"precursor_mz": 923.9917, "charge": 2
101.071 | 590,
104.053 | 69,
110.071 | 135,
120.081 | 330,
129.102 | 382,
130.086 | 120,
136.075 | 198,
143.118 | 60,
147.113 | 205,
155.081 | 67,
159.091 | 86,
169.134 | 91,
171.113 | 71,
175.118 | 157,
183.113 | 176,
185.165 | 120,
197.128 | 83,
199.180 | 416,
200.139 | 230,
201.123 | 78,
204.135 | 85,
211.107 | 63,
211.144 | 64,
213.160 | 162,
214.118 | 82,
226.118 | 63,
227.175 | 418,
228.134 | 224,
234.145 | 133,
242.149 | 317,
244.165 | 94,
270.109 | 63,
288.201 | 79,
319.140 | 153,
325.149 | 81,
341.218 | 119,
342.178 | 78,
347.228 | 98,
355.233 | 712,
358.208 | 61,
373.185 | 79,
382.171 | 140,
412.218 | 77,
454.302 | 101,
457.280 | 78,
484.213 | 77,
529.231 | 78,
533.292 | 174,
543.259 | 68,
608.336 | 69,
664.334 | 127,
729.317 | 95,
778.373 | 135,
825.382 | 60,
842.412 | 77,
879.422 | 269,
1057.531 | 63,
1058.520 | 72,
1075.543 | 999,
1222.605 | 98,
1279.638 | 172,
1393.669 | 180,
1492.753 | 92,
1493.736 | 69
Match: ILQVNGFPVTNMGELSK 99%
Formula: C82H135N21O25S | Mass error: +1.6 ppm | Intensity explained: 76% | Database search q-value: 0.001 | Order taken from the database: P8-V9, G13-E14
Assignments: 147.113 y1 | 234.145 y2 | 347.228 y3 | 533.292 y5 | 664.334 y6 | 778.373 y7 | 879.422 y8 | 1075.543 y10 | 1222.605 y11 | 1279.638 y12 | 1393.669 y13 | 1492.753 y14 | 227.175 b2 | 355.233 b3 | 454.302 b4 | 129.102 y1-H2O | 130.086 y1-NH3 | 1057.531 y10-H2O | 1058.520 y10-NH3 | 608.336 b6-NH3 | 199.180 a2 | 169.134 internal-PV-CO | 183.113 internal-VT-H2O | 197.128 internal-PV | 200.139 internal-QV-CO | 201.123 internal-VT | 214.118 internal-VN | 228.134 internal-QV | 242.149 internal-LQ | 319.140 internal-NGF | 341.218 internal-LQV | 342.178 internal-QVN | 412.218 internal-PVTN | 543.259 internal-PVTNM | 101.071 imm(Q) | 104.053 imm(M) | 120.081 imm(F)

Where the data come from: The sample was prepared from Prorocentrum donghaiense. Recorded for this sample: material: cells (field phytoplankton); setting: coastal sea, dinoflagellate bloom area; extract: tryptic peptides, high-pH reversed-phase fraction. Cleavage enzyme: trypsin. The instrument in this experiment was Q Exactive HF; ions were fragmented by HCD.